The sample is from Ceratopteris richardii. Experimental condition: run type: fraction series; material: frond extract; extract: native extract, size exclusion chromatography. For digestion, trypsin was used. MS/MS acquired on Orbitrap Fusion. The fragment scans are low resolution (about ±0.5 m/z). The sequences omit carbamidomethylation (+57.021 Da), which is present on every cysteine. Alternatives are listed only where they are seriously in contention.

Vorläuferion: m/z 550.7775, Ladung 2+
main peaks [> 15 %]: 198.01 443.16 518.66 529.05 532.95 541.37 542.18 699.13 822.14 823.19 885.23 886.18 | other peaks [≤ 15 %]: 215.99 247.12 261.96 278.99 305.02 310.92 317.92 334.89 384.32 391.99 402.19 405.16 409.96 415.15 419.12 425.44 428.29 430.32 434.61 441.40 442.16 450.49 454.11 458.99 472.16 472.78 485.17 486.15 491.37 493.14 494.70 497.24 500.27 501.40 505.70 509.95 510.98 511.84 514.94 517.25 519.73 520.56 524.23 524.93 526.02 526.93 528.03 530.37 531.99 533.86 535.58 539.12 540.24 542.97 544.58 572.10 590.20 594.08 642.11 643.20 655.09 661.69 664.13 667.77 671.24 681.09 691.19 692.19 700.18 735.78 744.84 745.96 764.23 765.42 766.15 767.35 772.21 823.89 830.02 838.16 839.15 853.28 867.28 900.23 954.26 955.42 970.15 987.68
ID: TNWGIGHSTK
How sure: 99%
Close rivals: none found
Calculated monoisotopic mass: 1099.5411 Da | Matched intensity: 34% | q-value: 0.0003 | Observed mass: 1099.540 Da | Order taken from the database: T1-N2
Interpreted peaks: y3 (334.89); y4 (472.16); y5 (529.05); y6 (642.11); y7 (699.13); y8 (885.23); y8++ (443.16); b2 (215.99); b4 (458.99); b5 (572.10); b7 (766.15); b8 (853.28); b9 (954.26); y4-H2O (454.11); y8-H2O (867.28); b2-H2O (198.01); b4-NH3 (442.16); precursor-H2O++ (541.37); y7 M+1 (700.18); b7 M+1 (767.35); y8 M+1 (886.18); b9 M+1 (955.42)